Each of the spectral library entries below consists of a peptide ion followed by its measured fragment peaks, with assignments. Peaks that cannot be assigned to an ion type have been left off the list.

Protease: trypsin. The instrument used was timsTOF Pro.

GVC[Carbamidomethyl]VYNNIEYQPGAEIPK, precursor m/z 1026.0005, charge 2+
357.246 4 y3
416.193 6 b4
468.245 4 int. PGAEI
486.292 3 y4
693.298 4 b6
711.402 59 y7
807.347 10 b7
822.434 5 y8-NH3
839.457 21 y8
903.401 3 b8-NH3
920.436 7 b8
939.443 4 y16-NH3++
947.953 6 y16++
1002.523 13 y9
1049.470 3 b9
1131.567 13 y10
1244.653 3 y11
1340.584 11 b11
1734.847 8 y15
2050.987 100 p
Assignment confidence: confident, 99%